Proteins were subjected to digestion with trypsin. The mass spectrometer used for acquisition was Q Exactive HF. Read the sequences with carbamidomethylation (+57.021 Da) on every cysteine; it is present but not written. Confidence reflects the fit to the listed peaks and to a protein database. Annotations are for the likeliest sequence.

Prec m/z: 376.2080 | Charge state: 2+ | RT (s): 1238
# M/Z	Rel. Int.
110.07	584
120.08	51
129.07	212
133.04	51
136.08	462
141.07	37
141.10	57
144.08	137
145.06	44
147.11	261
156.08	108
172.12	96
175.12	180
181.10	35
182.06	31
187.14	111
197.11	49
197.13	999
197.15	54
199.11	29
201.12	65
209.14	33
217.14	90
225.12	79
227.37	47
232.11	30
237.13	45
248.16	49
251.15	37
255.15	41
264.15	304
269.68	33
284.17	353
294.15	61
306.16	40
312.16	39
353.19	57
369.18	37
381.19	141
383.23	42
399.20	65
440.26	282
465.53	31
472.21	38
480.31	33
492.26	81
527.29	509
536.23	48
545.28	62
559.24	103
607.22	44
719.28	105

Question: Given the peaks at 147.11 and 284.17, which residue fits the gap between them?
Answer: Delta = 137.06; match: histidine (H) (residue mass 137.06).

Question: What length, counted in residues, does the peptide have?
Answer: 7 residues in total.

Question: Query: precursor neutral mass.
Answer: 750.401 Da, where the mass equals 2 times (m/z − 1.00728).

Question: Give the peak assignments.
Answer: 147.11 [y1]; 284.17 [y2]; 440.26 [y4]; 527.29 [y5]; 264.15 [y5(2+)]; 225.12 [b2]; 312.16 [b3]; 369.18 [b4]; 255.15 [y5-H2O(2+)]; 294.15 [b6-H2O(2+)]; 197.13 [a2]; 145.06 [int. SG]; 201.12 [int. IS]; 237.13 [int. VH]; 381.19 [int. SGVH]; 110.07 [immonium H]

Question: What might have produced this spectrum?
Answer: [Gln->pyro-Glu]-QISGVHK
Certainty: good

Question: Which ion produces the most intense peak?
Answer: For m/z 197.13, the assignment is a2: the first 2 residues (QI), charge 1+, minus CO.

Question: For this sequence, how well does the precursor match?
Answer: By calculation the m/z is 376.2085, which means an error of -1.3 ppm.

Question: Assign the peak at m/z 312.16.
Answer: The peak at m/z 312.16 belongs to b3, i.e. the first 3 residues (QIS), charge 1+.